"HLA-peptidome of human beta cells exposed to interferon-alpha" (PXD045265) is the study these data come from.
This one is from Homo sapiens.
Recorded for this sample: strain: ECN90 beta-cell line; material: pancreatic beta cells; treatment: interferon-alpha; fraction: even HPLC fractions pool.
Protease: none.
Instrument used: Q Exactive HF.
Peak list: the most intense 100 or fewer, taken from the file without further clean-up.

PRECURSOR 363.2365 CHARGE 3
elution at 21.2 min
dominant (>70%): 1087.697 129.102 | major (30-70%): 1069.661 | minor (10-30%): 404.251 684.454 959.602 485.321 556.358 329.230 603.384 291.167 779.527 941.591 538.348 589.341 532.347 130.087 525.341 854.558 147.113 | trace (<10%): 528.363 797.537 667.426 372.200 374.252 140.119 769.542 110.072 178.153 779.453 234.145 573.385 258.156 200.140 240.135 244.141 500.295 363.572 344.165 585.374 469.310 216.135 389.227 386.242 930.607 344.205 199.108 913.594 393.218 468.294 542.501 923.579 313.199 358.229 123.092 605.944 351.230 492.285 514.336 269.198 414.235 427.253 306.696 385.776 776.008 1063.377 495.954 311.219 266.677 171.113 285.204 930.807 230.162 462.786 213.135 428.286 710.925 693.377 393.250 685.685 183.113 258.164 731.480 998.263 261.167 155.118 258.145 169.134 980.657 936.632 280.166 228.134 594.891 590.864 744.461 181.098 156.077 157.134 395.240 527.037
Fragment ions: 129.102 y1-H2O+; 130.087 y1-NH3+; 147.113 y1+; 216.135 y2-H2O+; 230.162 a2+; 234.145 y2+; 240.135 internal LGS-H2O; 258.145 internal LGS; 258.156 b2+; 258.164 y5-NH3++; 266.677 y5++; 291.167 y3+; 329.230 a3+; 386.242 y4-H2O+; 404.251 y4+; 462.786 b9-NH3++; 468.294 b4-NH3+; 485.321 b4+; 514.336 y5-H2O+; 528.363 a5+; 532.347 y5+; 538.348 b5-H2O+; 556.358 b5+; 585.374 y6-H2O+; 603.384 y6+; 667.426 b6-NH3+; 684.454 b6+; 731.480 y7+; 769.542 a7+; 779.527 b7-H2O+; 797.537 b7+; 854.558 b8+; 913.594 y9-H2O+; 923.579 b9-H2O+; 941.591 b9+; 1087.697 p+
Suggested sequence: RTVKAKLGSK (secure)
Modifications: none | Precursor mass error: +0.3 ppm | Bond coverage: 8 of 9 | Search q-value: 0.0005 | From protein: DNA methyltransferase 1-associated protein 1 (DMAP1, Q9NPF5) | Measured neutral mass: 1086.688 Da
Apparently also in the isolation window: RSQKPVM[+15.9949]VK, 3+, precursor 363.55. Ions: 244.141 b2+; 372.200 b3+; 393.218 y3+; 492.285 y4+; 500.295 b4+; 589.341 y5+